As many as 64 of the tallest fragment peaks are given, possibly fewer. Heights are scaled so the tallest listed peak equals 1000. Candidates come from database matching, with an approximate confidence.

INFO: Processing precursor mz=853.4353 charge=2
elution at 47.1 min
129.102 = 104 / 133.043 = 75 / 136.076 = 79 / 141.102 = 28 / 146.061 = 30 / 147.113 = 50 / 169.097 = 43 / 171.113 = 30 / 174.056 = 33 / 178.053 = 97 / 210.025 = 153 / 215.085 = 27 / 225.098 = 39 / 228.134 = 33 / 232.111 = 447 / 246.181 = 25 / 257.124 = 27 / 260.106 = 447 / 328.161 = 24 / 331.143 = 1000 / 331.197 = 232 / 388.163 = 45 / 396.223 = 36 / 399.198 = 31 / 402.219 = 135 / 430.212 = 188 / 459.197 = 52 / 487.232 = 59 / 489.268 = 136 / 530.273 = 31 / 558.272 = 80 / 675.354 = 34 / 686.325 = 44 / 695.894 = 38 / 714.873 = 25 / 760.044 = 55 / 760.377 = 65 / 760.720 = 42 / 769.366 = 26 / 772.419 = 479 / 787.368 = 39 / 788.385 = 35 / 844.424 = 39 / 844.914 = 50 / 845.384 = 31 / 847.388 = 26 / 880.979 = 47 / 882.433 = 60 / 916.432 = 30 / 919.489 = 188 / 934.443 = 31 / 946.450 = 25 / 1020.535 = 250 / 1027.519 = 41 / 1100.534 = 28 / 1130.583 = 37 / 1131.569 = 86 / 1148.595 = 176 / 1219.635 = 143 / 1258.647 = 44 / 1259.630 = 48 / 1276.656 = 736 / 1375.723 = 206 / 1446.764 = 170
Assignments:
147.113	y1
331.197	y3
489.268	y5
772.419	y8
919.489	y9
1020.535	y10
1148.595	y11
1219.635	y12
1276.656	y13
1375.723	y14
1446.764	y15
260.106	b2
331.143	b3
430.212	b4
487.232	b5
558.272	b6
686.325	b7
787.368	b8
934.443	b9
129.102	y1-H2O
1130.583	y11-H2O
1131.569	y11-NH3
1258.647	y13-H2O
1259.630	y13-NH3
714.873	y15-H2O++
769.366	b8-H2O
916.432	b9-H2O
133.043	a1
232.111	a2
402.219	a4
530.273	a6
844.424	precursor-H2O++
844.914	precursor-NH3++
141.102	internal AP-CO
169.097	internal AP
171.113	internal VA
228.134	internal AVG
257.124	internal GAQ
Rank 1: C[Carbamidomethyl]VAVGAQTFPSVSAPSK (confident, 99%)
PTMs: carbamidomethylation on C1
Theoretical neutral mass: 1704.8505 Da
Explained intensity: 83%
Source protein: Double-stranded RNA-specific adenosine deaminase (ADAR, P55265)
Location: 649-665
Measured neutral mass: 1704.856 Da

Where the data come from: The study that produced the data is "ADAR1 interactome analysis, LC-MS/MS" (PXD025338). Sample species: Homo sapiens. The study examines how the E3 ubiquitin ligase SMURF2 regulates the RNA editing enzyme ADAR1p110 and its protein-protein interactions. Tagged ADAR1p110 or MYC-tagged proteins were immunoprecipitated from transduced HEK-293T cells and the co-purified proteins were identified by LC-MS/MS. Sample conditions: strain: HEK-293T; material: cells. For digestion, trypsin was used. MS instrument: Q Exactive | fragmentation: HCD.